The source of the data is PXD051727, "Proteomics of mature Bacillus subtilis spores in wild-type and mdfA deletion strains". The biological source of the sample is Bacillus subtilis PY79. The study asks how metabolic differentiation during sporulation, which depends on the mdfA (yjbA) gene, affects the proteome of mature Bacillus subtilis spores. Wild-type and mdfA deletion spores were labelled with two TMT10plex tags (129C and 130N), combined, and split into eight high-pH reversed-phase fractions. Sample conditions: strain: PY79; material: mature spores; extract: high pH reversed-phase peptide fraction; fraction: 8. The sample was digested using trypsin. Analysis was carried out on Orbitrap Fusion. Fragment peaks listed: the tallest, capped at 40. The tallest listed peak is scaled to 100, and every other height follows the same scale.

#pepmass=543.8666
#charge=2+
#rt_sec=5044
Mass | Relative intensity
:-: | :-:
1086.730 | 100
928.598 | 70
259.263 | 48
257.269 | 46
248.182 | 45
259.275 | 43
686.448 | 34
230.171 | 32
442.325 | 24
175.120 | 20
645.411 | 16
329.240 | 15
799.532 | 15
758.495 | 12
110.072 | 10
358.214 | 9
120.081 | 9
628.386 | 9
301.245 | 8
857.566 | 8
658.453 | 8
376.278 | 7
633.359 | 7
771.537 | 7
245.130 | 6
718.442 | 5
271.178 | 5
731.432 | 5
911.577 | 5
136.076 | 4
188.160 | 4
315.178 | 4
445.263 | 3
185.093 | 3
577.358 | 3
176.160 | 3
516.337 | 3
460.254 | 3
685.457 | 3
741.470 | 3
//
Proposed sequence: [+229.1629]-VLPFIIR
How sure: medium
Next best: [+229.1629]-VLPFLIR, very low
Observed mass: 1085.719 Da
Ions assigned, taking the likeliest candidate:
  120.081 immonium F
  175.120 y1
  230.171 whole tag
  271.178 y2-NH3
  301.245 a1
  329.240 b1
  358.214 internal LPF
  442.325 b2
  628.386 y5-NH3
  645.411 y5
  658.453 a4
  686.448 b4
  741.470 y6-NH3
  758.495 y6
  771.537 a5
  799.532 b5
  1086.730 parent